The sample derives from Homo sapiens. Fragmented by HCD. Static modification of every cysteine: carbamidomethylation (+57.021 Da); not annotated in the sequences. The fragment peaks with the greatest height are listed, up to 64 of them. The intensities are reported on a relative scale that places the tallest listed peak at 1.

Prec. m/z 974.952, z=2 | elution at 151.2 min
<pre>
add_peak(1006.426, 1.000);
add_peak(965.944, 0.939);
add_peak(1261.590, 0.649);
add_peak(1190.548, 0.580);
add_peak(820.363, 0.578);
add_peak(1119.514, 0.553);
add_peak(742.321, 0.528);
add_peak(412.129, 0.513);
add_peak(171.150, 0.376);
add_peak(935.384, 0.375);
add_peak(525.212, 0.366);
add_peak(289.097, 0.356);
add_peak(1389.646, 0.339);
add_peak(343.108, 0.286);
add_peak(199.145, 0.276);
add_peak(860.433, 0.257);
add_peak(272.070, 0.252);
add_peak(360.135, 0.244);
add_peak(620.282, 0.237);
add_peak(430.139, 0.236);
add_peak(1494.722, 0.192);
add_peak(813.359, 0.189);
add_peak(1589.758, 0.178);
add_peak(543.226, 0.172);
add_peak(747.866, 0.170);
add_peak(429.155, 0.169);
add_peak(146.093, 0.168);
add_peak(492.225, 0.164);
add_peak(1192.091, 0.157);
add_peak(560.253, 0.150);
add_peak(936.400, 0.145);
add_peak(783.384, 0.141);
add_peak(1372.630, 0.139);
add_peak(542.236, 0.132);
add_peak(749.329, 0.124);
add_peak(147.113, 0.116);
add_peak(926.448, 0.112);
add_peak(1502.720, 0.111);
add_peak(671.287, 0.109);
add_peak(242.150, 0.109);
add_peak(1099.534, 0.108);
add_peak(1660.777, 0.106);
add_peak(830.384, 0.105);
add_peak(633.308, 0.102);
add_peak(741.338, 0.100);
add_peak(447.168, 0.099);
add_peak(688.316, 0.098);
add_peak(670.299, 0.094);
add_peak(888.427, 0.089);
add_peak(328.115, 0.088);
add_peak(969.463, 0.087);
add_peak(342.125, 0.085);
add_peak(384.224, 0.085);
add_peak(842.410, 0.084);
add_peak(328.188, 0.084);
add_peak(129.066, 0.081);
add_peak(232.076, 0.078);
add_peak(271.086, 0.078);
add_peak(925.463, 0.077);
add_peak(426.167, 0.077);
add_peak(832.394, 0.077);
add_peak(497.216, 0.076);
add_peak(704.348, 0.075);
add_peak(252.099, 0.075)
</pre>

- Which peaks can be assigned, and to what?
  y4 492.23, y5 620.28, y6 749.33, y7 820.36, y8 935.38, y9 1006.43, y10 1119.51, y11 1190.55, y12 1261.59, y13 1389.65, y14 1502.72, y15 1589.76, b2 289.10, b3 360.14, b4 447.17, b5 560.25, b6 688.32, b8 830.38, y13-NH3 1372.63, b2-H2O 271.09, b2-NH3 272.07, b3-H2O 342.13, b3-NH3 343.11, b4-H2O 429.16, b4-NH3 430.14, b5-H2O 542.24, b5-NH3 543.23, b6-H2O 670.30, b6-NH3 671.29, b7-H2O 741.34, b7-NH3 742.32, b8-NH3 813.36, b9-H2O 925.46, b9-NH3 926.45, prec-H2O++ 965.94, int CA 232.08, int LQ 242.15, int LQAA 384.22

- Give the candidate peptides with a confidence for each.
  QCASLQAAIADAEQRGEM (0.99)

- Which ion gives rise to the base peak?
  m/z 1006.426 is y9: the last 9 residues (ADAEQRGEM), charge 1+.

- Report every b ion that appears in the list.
  b2, b3, b4, b5, b6 and b8.

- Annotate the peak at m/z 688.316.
  m/z 688.316: b6, the first 6 residues (QCASLQ), charge 1+.